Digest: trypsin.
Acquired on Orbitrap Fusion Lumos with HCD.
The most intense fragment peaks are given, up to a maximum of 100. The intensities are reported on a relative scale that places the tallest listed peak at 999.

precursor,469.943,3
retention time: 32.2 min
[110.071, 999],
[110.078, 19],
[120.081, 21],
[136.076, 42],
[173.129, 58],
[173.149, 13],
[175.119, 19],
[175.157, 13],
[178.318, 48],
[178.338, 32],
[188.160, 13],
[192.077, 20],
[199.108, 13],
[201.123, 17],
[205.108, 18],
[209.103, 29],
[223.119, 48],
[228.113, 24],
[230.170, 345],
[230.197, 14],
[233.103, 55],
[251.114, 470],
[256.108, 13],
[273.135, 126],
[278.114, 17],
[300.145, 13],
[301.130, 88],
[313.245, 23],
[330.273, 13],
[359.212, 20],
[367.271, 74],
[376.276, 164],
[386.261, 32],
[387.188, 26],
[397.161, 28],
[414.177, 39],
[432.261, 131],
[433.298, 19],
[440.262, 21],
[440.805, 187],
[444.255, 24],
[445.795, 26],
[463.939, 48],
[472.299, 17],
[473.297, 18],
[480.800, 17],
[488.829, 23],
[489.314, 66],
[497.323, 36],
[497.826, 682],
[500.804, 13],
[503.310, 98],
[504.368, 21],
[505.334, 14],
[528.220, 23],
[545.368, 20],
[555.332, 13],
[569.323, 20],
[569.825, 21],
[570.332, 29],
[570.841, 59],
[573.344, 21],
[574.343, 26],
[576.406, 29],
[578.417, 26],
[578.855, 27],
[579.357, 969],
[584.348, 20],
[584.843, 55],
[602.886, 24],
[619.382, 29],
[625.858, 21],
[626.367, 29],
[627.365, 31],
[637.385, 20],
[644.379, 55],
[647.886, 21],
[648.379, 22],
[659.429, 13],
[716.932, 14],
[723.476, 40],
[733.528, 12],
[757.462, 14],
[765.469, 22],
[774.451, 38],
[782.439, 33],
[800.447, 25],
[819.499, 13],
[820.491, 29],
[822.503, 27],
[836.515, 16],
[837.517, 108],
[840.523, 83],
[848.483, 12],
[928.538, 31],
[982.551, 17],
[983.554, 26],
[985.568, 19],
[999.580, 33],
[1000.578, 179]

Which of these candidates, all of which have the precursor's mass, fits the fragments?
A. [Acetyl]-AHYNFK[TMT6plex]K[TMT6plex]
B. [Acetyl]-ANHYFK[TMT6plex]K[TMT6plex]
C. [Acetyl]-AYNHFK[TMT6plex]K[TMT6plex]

Select A ([Acetyl]-AHYNFK[TMT6plex]K[TMT6plex]). Matched b and y fragment ions: 10 for A, 6 for B and 6 for C.

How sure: confident
Peaks accounted for: y1 at 376.276, y2 at 733.528, y2++ at 367.271, y3++ at 440.805, y4++ at 497.826, y5++ at 579.357, y6++ at 647.886, y6+++ at 432.261, b2 at 251.114, b3 at 414.177, b4 at 528.220, y4-NH3++ at 489.314, y5-NH3++ at 570.841, b2-H2O at 233.103, a2 at 223.119, prec-H2O+++ at 463.939, HY-CO internal at 273.135, YN internal at 278.114, HY internal at 301.130, FK[TMT6plex] internal at 505.334, YNFK[TMT6plex] internal at 782.439, imm. H at 110.071, imm. F at 120.081, imm. Y at 136.076, cleaved tag at 230.170